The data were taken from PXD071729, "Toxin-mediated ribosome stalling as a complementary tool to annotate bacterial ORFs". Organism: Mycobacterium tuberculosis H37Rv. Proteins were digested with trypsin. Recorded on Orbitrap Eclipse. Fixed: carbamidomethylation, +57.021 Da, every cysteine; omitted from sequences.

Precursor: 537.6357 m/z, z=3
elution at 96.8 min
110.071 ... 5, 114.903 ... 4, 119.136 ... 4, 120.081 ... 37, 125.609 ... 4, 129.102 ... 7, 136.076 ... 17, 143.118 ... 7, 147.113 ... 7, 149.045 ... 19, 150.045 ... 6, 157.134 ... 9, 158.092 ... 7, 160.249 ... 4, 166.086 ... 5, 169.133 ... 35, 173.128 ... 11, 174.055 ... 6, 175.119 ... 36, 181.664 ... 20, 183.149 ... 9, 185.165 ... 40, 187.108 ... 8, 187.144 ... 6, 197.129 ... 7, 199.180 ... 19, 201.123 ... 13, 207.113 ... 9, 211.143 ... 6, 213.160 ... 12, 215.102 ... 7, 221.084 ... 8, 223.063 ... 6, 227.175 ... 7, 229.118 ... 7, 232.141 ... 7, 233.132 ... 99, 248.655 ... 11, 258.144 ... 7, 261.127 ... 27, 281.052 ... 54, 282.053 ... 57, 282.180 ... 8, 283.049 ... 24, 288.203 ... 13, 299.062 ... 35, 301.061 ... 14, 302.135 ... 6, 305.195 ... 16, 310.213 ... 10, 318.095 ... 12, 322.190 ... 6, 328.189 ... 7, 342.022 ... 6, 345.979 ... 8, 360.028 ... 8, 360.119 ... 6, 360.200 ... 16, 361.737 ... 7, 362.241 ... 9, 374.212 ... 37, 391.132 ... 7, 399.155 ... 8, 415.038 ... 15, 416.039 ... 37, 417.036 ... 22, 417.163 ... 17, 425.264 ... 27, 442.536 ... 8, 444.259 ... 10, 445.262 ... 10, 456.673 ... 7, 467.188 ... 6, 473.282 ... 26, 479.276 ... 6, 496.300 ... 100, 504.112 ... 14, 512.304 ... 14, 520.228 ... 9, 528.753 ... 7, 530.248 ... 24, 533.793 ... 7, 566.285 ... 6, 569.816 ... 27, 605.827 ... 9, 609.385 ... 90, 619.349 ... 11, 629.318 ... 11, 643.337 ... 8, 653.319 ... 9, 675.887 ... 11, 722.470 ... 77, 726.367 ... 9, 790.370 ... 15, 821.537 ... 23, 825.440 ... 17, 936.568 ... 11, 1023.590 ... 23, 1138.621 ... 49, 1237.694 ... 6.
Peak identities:
y1 +R 175.12
y2 +L 288.20
y3 +H 425.26
y4 +A 496.30
y4^2 248.66
y5 +I 609.39
y5^2 305.20
y6 +L 722.47
y6^2 361.74
y7 +V 821.54
y8 +D 936.57
y9 +S 1023.59
y9^2 512.30
y10 +D 1138.62
y10^2 569.82
y11 +V 1237.69
y11^2 619.35
y12^2 +L 675.89
b2 +M[Oxidation]I 261.13
b3 +L 374.21
b4 +V 473.28
b7 +DSD 790.37
y1-NH3 158.09
y4-NH3 479.28
b2-CH4SO 197.13
b3-CH4SO 310.21
b7-CH4SO 726.37
b8-CH4SO 825.44
a2 233.13
internal LV-CO 185.17
internal VD-CO 187.11
internal IL-CO 199.18
internal LV 213.16
internal VD 215.10
internal IL 227.18
internal VDS 302.14
internal DSD 318.10
internal IAH 322.19
internal LVD 328.19
internal VDSD 417.16
imm(H) 110.07
Call: M[Oxidation]ILVDSDVLIAHLR
Estimated confidence: firm, 99%
Error: -0.6 ppm
Explained intensity: 56%
Backbone bonds with an ion: 12 of 13
Protein: Ribonuclease VapC10 (vapC10, P9WFA7)
Residues: 1-14
Protein's organism: Mycobacterium tuberculosis
Order taken from the database: M1-I2